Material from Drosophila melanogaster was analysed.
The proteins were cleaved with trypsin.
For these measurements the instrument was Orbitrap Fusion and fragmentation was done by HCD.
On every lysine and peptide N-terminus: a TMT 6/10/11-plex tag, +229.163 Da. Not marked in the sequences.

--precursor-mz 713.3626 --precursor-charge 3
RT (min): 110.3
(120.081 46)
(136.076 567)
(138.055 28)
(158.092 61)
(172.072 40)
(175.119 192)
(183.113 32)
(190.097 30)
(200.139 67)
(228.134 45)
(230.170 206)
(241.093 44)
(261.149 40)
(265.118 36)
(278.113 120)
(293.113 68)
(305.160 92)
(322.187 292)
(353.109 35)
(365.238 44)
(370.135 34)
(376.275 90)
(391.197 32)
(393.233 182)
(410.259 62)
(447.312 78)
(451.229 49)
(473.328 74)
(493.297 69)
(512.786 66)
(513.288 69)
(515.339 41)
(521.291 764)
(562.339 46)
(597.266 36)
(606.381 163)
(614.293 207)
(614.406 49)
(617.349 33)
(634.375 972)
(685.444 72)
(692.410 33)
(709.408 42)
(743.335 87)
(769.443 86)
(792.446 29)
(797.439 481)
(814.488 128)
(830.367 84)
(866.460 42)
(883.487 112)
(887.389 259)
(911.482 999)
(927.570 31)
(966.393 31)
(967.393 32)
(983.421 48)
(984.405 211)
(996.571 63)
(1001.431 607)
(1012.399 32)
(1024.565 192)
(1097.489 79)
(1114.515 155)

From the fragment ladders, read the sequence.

In neutral form, the 3+ precursor at m/z 713.3626 has a mass of 2137.066 Da.

y series, C-terminal residue first, counted from water plus a proton (19.018):
y1 175.119: +156.101 = R
y2 322.187: +147.068 = F
y3 451.229: +129.042 = E
y4 614.293: +163.064 = Y
y5 743.335: +129.042 = E
y6 830.367: +87.032 = S
y7 887.389: +57.022 = G
y8 1001.431: +114.042 = N
y9 1114.515: +113.084 = L/I
Subtracting the last y ion from MH+: 1023.56 = a gap that this step does not resolve

The b series goes from the N-terminus, and its starting value is a proton (1.007):
b1 393.233: +392.226 = Y with the terminal +229.16
b2 521.291: +128.058 = Q
b3 634.375: +113.084 = L/I
b4 797.439: +163.064 = Y
b5 911.482: +114.043 = N
b6 1024.565: +113.083 = L/I

The sequence assigned to this spectrum is YQLYNLINGSEYEFR, and its computed mass is 2137.068 Da. Caveat: nothing in these steps tells L from I.

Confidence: 99%
Fragment assignments: imm(F) 120.081, imm(Y) 136.076, y1-NH3 158.092, internal-NG 172.072, y1 175.119, internal-NL-CO 200.139, internal-NL 228.134, intact tag 230.170, internal-EY-CO 265.118, internal-YN 278.113, internal-EY 293.113, y2-NH3 305.160, y2 322.187, a1 365.238, internal-LYN 391.197, b1 393.233, y3 451.229, a2 493.297, b2 521.291, y4-NH3 597.266, a3 606.381, y4 614.293, b3-NH3 617.349, b3 634.375, y5 743.335, a4 769.443, b4 797.439, y6 830.367, a5 883.487, y7 887.389, b5 911.482, y8-H2O 983.421, y8-NH3 984.405, a6 996.571, y8 1001.431, b6 1024.565, y9-NH3 1097.489, y9 1114.515